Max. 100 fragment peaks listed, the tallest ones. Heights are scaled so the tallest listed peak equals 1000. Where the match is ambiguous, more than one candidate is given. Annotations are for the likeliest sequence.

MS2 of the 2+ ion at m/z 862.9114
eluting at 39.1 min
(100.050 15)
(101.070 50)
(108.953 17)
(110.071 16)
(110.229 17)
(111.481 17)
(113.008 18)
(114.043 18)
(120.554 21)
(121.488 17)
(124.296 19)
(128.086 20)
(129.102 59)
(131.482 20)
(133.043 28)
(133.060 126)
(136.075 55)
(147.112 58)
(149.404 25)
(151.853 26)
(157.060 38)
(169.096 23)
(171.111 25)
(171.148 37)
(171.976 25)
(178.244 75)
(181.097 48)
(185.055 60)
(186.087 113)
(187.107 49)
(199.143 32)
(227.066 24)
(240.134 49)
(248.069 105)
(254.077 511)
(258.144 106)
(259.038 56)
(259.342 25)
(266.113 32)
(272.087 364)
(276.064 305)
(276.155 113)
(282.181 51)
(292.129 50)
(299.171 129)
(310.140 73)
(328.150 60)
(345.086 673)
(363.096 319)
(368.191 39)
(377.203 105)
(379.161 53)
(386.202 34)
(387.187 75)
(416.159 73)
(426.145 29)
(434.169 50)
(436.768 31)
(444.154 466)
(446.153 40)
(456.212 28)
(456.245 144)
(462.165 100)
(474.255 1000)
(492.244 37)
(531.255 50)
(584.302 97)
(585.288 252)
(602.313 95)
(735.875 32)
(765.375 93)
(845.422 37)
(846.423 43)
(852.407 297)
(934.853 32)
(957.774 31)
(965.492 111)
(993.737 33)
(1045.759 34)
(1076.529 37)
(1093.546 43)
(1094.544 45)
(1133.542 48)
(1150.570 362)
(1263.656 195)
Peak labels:
* 147.112 = y1 +K
* 276.155 = y2 +E
* 377.203 = y3 +T
* 474.255 = y4 +P
* 602.313 = y5 +Q
* 765.375 = y6 +Y
* 852.407 = y7 +S
* 965.492 = y8 +L
* 1093.546 = y9 +Q
* 1150.570 = y10 +G
* 1263.656 = y11 +I
* 276.064 = b2 +DC(+57.02)
* 363.096 = b3 +S
* 462.165 = b4 +V
* 129.102 = y1-H2O
* 258.144 = y2-H2O
* 456.245 = y4-H2O
* 584.302 = y5-H2O
* 585.288 = y5-NH3
* 1076.529 = y9-NH3
* 1133.542 = y10-NH3
* 345.086 = b3-H2O
* 444.154 = b4-H2O
* 248.069 = a2
* 434.169 = a4
* 169.096 = int(SV-H2O)
* 171.111 = int(IG)
* 186.087 = int(GQ)
* 187.107 = int(SV)
* 292.129 = int(YQ)
* 299.171 = int(IGQ)
* 310.140 = int(PTE-H2O)
* 328.150 = int(PTE)
* 379.161 = int(SYQ)
* 386.202 = int(GQLS)
* 492.244 = int(QLSY)
* 101.070 = imm. Q
* 133.043 = imm. C(cam)
* 136.075 = imm. Y
* 1094.544 = y9 iso1
Top hit: DC(+57.02)SVIGQLSYQPTEK (uncertain) / DC(+57.02)SVIGQISYQPTEK (uncertain)

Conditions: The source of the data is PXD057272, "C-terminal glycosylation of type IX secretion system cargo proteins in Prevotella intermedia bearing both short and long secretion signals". The sample under study is from Prevotella intermedia ATCC 25611 = DSM 20706. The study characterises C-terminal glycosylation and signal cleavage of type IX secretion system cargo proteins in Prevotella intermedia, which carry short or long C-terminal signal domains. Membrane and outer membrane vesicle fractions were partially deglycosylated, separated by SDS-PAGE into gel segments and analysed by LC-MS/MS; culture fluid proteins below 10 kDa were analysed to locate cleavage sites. Sample conditions: strain: ATCC 25611; medium: brain-heart infusion and tryptic soy broth with hemin, vitamin K and cysteine; time: 24 h growth. Proteolytic enzyme: trypsin. MS instrument: Orbitrap Fusion Lumos.